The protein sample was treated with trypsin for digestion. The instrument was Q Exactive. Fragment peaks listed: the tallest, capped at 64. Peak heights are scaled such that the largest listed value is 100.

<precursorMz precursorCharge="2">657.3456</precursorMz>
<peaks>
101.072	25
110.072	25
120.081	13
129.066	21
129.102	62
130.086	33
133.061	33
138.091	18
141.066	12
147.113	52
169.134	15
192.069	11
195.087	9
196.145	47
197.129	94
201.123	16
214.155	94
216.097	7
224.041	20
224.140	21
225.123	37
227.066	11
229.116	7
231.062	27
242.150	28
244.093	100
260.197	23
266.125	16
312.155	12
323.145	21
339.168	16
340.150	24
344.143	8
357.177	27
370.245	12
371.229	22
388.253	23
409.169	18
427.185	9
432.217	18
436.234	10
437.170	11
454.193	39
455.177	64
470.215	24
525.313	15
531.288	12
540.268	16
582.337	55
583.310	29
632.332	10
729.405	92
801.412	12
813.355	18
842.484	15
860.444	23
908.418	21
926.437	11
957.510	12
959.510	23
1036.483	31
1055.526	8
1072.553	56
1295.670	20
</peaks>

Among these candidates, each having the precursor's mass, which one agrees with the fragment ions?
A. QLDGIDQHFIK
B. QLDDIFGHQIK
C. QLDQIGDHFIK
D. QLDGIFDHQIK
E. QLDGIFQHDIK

QLDDIFGHQIK, labeled B. Matched b and y ion counts: 6 for A, 12 for B, 6 for C, 9 for D and 6 for E.

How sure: 99%
What each peak is:
101.072 a1+
110.072 imm H
120.081 imm F
129.102 y1-H2O+
130.086 y1-NH3+
147.113 y1+
195.087 GH internal
201.123 LD-CO internal
214.155 a2+
224.140 b2-H2O+
225.123 b2-NH3+
229.116 LD internal
231.062 DD internal
242.150 b2+
260.197 y2+
266.125 HQ internal
323.145 GHQ internal
339.168 b3-H2O+
340.150 b3-NH3+
344.143 LDD internal
357.177 b3+
370.245 y3-H2O+
371.229 y3-NH3+
388.253 y3+
454.193 b4-H2O+
455.177 b4-NH3+
470.215 FGHQ internal
525.313 y4+
582.337 y5+
729.405 y6+
842.484 y7+
908.418 b8-H2O+
926.437 b8+
957.510 y8+
1036.483 b9-H2O+
1055.526 y9-NH3+
1072.553 y9+